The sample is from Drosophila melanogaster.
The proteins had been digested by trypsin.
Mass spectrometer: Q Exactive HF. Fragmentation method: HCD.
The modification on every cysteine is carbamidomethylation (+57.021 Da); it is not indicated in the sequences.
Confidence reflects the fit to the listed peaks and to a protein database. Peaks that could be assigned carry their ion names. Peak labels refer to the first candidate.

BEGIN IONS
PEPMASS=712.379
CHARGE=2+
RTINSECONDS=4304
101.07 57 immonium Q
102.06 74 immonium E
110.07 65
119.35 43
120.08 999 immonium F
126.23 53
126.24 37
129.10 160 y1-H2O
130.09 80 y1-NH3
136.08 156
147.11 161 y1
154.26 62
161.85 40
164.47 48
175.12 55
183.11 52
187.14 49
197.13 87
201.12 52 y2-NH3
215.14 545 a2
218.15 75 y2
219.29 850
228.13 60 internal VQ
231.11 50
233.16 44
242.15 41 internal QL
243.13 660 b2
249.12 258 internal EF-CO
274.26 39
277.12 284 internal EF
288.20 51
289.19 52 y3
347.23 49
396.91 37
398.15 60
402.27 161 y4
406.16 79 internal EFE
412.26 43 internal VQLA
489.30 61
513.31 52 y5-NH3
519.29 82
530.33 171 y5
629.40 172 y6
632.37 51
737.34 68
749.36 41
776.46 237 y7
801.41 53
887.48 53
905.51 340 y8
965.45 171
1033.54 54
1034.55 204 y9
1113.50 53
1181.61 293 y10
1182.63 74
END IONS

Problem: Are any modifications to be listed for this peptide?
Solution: No modification to report.

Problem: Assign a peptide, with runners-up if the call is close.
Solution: LEFEEFVQLAAK
Certainty: near certain
Other candidates: -